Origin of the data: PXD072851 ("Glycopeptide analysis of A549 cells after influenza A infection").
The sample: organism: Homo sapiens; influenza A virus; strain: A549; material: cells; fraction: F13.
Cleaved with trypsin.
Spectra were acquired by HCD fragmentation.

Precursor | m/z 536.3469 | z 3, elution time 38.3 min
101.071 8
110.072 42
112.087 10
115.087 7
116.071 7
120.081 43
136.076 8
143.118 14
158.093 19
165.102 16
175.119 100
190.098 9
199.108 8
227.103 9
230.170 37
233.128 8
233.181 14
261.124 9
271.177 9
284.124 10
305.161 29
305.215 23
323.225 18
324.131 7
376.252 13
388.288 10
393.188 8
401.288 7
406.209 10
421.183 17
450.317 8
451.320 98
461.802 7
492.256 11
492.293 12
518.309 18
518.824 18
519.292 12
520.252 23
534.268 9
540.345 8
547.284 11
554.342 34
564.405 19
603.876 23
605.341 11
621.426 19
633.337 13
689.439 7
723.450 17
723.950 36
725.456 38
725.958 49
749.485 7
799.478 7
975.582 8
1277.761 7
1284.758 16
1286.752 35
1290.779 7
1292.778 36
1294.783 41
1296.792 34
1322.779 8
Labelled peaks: 175.119 (y1 +R) | 401.288 (y3 +LL) | 799.478 (y7) | 376.252 (b1 +[TMTpro]-A) | 461.802 (b3^2 +K[TMTpro]N) | 518.824 (b4^2 +N) | 554.342 (b5^2 +A) | 603.876 (b6^2 +V) | 158.093 (y1-NH3) | 271.177 (y2-NH3) | 112.087 (immonium R-NH3) | 305.215 (tag ion)
Likeliest peptide: [TMTpro]-AK[TMTpro]NNAVLLR
Chance of being right: 99%
Competing matches: nothing close
Modifications: a TMTpro tag on the N-terminus and a TMTpro tag on K2
Elemental formula: C59[13C]14H129N17[15N]4O18
Precursor error: +0.8 ppm
Explained intensity: 22%
Backbone bonds with an ion: 7 of 8
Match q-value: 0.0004
Protein match: Enoyl-CoA delta isomerase 2 (ECI2, O75521)
Residues: 217-225
Taxon: Homo sapiens